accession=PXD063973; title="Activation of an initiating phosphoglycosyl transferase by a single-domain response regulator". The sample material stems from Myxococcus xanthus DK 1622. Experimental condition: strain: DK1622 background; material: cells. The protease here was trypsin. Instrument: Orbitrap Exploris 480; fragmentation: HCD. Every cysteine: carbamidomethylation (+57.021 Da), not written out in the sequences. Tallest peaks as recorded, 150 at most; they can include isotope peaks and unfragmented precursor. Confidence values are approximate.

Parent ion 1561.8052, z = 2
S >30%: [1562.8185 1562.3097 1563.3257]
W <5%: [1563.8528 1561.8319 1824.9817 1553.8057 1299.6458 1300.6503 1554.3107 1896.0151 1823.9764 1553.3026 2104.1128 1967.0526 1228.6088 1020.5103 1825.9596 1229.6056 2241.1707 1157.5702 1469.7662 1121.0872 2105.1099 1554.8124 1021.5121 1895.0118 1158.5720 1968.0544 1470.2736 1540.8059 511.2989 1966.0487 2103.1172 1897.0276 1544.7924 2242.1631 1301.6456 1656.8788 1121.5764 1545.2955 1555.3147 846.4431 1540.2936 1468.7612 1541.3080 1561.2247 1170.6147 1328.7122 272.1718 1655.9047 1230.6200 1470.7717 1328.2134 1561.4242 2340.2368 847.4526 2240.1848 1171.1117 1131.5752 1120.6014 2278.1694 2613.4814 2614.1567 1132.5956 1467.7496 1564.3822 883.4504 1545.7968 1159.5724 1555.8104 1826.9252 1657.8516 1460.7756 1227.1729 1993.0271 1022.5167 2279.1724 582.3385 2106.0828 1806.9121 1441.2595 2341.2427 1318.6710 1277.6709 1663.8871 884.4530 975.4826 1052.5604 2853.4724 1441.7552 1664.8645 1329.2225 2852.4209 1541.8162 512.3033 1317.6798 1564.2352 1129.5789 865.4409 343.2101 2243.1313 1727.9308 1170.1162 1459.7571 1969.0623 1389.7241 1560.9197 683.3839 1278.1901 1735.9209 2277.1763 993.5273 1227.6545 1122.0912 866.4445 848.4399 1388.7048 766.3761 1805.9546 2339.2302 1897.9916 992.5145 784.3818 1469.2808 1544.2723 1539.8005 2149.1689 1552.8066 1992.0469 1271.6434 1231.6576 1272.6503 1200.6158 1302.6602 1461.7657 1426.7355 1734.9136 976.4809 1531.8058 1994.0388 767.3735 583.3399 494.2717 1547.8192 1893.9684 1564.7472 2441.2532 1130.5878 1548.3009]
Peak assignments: 272.17 [y2 +PR] | 343.21 [y3 +A] | 511.30 [y5 +PA] | 582.34 [y6 +A] | 683.38 [y7 +T] | 846.44 [y8 +Y] | 975.48 [y9 +E] | 1131.58 [y11 +GV] | 1317.68 [y13 +SV] | 1388.70 [y14 +A] | 1459.76 [y15 +A] | 1655.90 [y17 +PV] | 1823.98 [y19 +PA] | 1895.01 [y20 +A] | 1966.05 [y21 +A] | 2103.12 [y22 +H] | 2240.18 [y23 +H] | 1120.60 [y23++] | 2339.23 [y24 +V] | 1170.12 [y24++] | 1469.28 [y30++] | 784.38 [b8] | 883.45 [b9 +V] | 1020.51 [b10 +H] | 1157.57 [b11 +H] | 1228.61 [b12 +A] | 1299.65 [b13 +A] | 1467.75 [b15 +PA] | 1663.89 [b17 +PV] | 1734.91 [b18 +A] | 1805.95 [b19 +A] | 1992.05 [b21 +SV] | 2277.18 [b24 +GVE] | 494.27 [y5-NH3] | 1806.91 [y19-NH3] | 1460.78 [y30-NH3++] | 766.38 [b8-H2O] | 865.44 [b9-H2O] | 992.51 [a10] | 1129.58 [a11] | 1200.62 [a12] | 1271.64 [a13] | 1552.81 [p-H2O++] | 1553.30 [p-NH3++] | 512.30 [y5 isotope] | 583.34 [y6 isotope] | 767.37 [b8-H2O isotope] | 847.45 [y8 isotope] | 866.44 [b9-H2O isotope] | 884.45 [b9 isotope] | 976.48 [y9 isotope] | 1021.51 [b10 isotope] | 1022.52 [b10 2nd isotope] | 1130.59 [a11 isotope] | 1158.57 [b11 isotope] | 1159.57 [b11 2nd isotope] | 1229.61 [b12 isotope] | 1272.65 [a13 isotope] | 1300.65 [b13 isotope] | 1301.65 [b13 2nd isotope] | 1302.66 [b13 3rd isotope] | 1468.76 [b15 isotope] | 1553.81 [p-NH3++ isotope] | 1554.31 [p-NH3++ 2nd isotope] | 1554.81 [p-NH3++ 3rd isotope] | 1735.92 [b18 isotope] | 1824.98 [y19 isotope] | 1896.02 [y20 isotope] | 1897.03 [y20 2nd isotope] | 1967.05 [y21 isotope] | 1968.05 [y21 2nd isotope] | 1969.06 [y21 3rd isotope] | 2104.11 [y22 isotope] | 2105.11 [y22 2nd isotope] | 2278.17 [b24 isotope] | 2279.17 [b24 2nd isotope]
Putative peptide: GQGPETTIVHHAAPAPVAASVGVEYTAPAAPR (prob. 0.99)
PTMs: none
Formula: C138H216N40O43
Calculated mass: 3121.5945 Da
Explained intensity: 16%
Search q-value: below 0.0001
Protein: Biotin carboxyl carrier protein of acetyl-CoA carboxylase (accB, Q1D0B8)